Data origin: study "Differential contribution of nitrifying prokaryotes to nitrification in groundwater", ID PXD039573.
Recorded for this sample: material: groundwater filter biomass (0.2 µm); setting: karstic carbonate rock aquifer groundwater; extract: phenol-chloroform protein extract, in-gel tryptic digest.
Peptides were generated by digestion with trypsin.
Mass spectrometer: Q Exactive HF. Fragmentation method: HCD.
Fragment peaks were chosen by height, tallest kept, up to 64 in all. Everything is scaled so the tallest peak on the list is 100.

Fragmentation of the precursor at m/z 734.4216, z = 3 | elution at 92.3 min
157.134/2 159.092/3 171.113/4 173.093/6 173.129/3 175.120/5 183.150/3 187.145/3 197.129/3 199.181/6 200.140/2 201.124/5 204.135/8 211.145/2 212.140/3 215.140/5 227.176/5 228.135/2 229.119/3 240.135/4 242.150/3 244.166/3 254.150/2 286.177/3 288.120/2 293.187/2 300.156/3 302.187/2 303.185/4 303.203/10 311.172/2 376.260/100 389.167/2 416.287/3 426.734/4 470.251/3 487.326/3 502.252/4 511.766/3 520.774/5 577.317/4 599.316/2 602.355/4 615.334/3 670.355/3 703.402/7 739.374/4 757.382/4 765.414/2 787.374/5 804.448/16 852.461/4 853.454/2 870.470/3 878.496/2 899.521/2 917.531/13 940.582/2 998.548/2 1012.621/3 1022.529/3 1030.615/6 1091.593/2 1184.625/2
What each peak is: 204.14 = y2, 303.20 = y3, 416.29 = y4, 487.33 = y5, 244.17 = y5++, 602.36 = y6, 703.40 = y7, 804.45 = y8, 917.53 = y9, 1030.62 = y10, 173.09 = b2, 286.18 = b3, 599.32 = b6, 670.36 = b7, 757.38 = b8, 870.47 = b9, 899.52 = y9-H2O, 739.37 = b8-H2O, 852.46 = b9-H2O, 288.12 = int. TDA, 300.16 = int. DAI, 389.17 = int. TTDA
Best candidate: TALQNAASISTLLLTTDAIVGK - 0.99
Elemental formula: C96H169N25O33 | Precursor error: +5.2 ppm | Bond coverage: 15 of 21 | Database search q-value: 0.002